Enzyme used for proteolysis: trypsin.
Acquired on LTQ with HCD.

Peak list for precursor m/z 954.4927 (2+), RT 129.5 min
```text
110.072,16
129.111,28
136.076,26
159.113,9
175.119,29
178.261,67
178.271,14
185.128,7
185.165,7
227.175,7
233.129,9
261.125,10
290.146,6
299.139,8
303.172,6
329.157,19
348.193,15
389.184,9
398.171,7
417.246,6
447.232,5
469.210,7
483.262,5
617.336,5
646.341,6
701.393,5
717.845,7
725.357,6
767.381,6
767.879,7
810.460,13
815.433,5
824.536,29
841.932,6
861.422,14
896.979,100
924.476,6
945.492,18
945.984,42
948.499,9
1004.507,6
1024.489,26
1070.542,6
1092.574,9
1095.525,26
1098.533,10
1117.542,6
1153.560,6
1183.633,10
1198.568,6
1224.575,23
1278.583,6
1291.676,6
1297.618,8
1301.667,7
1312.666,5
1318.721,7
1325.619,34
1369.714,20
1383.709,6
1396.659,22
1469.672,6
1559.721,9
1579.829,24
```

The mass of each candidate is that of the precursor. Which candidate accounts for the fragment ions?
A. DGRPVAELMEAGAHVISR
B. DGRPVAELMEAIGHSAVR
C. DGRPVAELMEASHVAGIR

A, DGRPVAELMEAGAHVISR.

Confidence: confident, 99%
Peak assignments:
m/z 110.072: immonium H
m/z 175.119: y(1)
m/z 329.157: b(3)
m/z 717.845: b(14)(2+)
m/z 725.357: b(7)
m/z 767.381: b(15)(2+)
m/z 767.879: b(15)(2+) M+1
m/z 810.460: y(8)
m/z 896.979: y(17)(2+)
m/z 945.492: precursor-H2O(2+)
m/z 945.984: precursor-NH3(2+)
m/z 1070.542: y(10)
m/z 1098.533: b(10)
m/z 1183.633: y(11)
m/z 1297.618: b(13)
m/z 1312.666: y(12)
m/z 1383.709: y(13)
m/z 1579.829: y(15)